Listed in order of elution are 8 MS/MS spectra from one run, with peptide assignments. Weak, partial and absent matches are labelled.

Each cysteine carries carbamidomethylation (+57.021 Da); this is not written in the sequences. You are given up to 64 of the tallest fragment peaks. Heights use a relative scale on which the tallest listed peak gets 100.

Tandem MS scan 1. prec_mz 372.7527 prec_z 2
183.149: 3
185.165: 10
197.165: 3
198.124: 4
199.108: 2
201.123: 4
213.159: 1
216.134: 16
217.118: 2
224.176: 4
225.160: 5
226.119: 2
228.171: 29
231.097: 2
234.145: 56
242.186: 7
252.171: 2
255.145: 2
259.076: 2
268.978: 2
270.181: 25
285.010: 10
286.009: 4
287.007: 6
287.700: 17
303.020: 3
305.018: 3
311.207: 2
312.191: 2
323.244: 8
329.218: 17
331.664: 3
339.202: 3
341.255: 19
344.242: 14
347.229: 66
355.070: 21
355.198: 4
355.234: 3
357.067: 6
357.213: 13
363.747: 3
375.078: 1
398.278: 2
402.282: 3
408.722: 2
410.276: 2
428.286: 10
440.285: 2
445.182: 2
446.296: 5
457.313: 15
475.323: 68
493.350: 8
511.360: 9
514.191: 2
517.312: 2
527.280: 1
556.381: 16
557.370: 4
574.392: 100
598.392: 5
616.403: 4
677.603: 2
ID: GLVKLSK
How sure: very likely
Assigned peaks: y5 574.39, y4 475.32, y3 347.23, y2 234.15, internal-VK 228.17, b3 270.18, internal-LVK 341.26, y5++ 287.70, y3-H2O 329.22, y2-H2O 216.13, y5-H2O 556.38, y4-H2O 457.31, y6++ 344.24, internal-LV-CO 185.17, internal-VKLS 428.29, b5 511.36, b5-H2O 493.35, a3 242.19, b6 598.39, y5-NH3 557.37, internal-LS 201.12, precursor-H2O++ 363.75, b3-H2O 252.17, y2-NH3 217.12, b4 398.28, internal-LV 213.16

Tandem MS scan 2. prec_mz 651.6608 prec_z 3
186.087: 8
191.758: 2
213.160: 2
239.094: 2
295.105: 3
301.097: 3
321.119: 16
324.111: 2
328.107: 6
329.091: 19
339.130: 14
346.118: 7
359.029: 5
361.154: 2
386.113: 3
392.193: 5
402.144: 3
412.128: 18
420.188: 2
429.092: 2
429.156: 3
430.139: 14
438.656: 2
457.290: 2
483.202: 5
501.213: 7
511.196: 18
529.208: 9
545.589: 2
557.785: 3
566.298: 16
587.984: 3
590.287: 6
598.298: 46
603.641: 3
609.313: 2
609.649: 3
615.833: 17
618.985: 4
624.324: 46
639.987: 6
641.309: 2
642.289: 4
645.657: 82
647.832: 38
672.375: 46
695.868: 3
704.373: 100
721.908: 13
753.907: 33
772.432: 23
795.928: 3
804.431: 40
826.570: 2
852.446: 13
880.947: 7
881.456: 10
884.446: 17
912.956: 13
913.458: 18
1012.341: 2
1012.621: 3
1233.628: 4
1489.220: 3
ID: QGCTVIVPYREEM[Oxidation]AKR
How sure: very likely
Assigned peaks: y11++ 704.37, precursor-H2O+++ 645.66, y9++ 598.30, y11-CH4SO++ 672.38, y13++ 804.43, y10++ 647.83, y12++ 753.91, y13-CH4SO++ 772.43, b3-NH3 329.09, y15++ 13C 913.46, y14++ 884.45, y10-CH4SO++ 615.83, y9-CH4SO++ 566.30, b4-NH3 430.14, y12-CH4SO++ 721.91, y15++ 912.96, y14-CH4SO++ 852.45, b5-NH3 529.21, b2 186.09, b3 346.12, b3-H2O 328.11, b6-NH3 642.29, b4-H2O 429.16, b6-H2O 641.31, internal-VI 213.16, internal-CTV 361.15, y4-CH4SO 457.29

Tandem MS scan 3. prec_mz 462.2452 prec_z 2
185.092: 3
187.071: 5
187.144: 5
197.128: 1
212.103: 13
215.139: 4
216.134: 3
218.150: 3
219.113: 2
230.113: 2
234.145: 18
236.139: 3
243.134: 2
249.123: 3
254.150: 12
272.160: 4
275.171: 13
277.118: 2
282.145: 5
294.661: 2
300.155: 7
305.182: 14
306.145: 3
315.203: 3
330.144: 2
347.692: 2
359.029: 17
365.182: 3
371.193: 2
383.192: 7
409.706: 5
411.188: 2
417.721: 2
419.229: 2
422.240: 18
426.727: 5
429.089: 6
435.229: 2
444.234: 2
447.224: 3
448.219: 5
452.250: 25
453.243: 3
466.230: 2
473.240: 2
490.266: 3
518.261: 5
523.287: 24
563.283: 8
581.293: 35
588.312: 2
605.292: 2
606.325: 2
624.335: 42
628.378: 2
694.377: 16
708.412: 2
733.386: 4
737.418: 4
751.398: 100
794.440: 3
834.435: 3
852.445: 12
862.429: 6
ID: EGITTFGAK
How sure: near certain
Assigned peaks: y6 624.34, y5 523.29, y4 422.24, y3 275.17, b4-H2O 383.19, b3 300.16, b3-H2O 282.15, b2 187.07, a3 272.16, y7 737.42, internal-TFG 306.15, y2 218.15, precursor-H2O++ 453.24, y8 794.44, y6-H2O 606.33
Likely interfering peptide: ATGLEFASK [z=2] - b3 230.11, y2 234.15, y3 305.18, y4 452.25, y5 581.29, y6 694.38, y7 751.40, y8 852.45

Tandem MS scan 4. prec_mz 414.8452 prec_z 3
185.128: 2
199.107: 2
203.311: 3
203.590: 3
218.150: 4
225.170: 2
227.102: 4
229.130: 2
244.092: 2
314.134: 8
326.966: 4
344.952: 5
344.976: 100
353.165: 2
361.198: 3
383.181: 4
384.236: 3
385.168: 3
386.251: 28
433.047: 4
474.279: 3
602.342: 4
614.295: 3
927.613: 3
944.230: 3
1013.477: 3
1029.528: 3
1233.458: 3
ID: none found

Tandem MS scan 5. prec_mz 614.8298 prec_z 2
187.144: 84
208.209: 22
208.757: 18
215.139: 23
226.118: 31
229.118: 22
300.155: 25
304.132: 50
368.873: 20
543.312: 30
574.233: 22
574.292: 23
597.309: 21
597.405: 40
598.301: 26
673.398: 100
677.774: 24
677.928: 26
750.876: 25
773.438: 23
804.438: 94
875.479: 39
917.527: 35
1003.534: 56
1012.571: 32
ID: DLAILEGPSASR
How sure: toss-up
Assigned peaks: b3 300.16, y6 574.29, b2 229.12

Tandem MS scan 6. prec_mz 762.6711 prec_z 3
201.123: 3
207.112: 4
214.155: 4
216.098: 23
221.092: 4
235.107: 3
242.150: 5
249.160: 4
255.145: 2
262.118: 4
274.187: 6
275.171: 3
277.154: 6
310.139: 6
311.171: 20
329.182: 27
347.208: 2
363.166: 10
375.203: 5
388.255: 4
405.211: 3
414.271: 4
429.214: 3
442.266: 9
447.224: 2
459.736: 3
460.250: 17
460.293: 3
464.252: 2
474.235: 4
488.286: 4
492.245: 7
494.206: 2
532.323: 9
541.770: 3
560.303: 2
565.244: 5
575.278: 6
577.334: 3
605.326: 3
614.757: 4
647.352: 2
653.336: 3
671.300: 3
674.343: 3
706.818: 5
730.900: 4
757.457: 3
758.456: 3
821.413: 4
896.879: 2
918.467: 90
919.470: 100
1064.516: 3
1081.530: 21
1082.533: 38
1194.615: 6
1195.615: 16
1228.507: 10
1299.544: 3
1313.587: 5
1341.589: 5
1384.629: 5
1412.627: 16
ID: TNFMAPGMEEDRPMGQIAYGA
How sure: very likely
Assigned peaks: b2 216.10, b3 363.17, y3 310.14, b5 565.24, b16++ 896.88, b4 494.21

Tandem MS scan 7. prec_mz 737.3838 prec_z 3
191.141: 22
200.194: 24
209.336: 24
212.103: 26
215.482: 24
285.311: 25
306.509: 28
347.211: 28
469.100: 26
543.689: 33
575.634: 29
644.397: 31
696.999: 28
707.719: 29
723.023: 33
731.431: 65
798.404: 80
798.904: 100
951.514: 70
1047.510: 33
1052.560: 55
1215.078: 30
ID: AVMATQTLNDLTGYSAIEAIK
How sure: toss-up
Assigned peaks: b8-H2O 798.40, y9 951.51, y7 731.43, y10 1052.56, y6 644.40

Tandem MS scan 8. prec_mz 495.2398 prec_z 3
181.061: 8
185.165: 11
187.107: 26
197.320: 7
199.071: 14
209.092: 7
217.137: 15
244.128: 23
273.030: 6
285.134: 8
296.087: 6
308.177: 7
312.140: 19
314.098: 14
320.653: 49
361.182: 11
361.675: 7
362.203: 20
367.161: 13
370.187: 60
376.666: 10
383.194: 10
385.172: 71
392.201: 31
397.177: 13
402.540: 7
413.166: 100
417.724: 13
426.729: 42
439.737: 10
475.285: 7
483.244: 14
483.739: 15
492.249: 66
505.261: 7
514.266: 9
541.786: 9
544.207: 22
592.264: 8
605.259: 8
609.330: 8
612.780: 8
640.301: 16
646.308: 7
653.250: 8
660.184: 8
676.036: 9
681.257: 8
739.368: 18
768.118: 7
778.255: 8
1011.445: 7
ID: unassigned

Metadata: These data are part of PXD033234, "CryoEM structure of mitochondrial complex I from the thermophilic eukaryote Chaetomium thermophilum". Taxon: Thermochaetoides thermophila. The sample: material: purified mitochondrial complex I. Proteins were digested with trypsin. For these measurements the instrument was Orbitrap Fusion Lumos and fragmentation was done by HCD.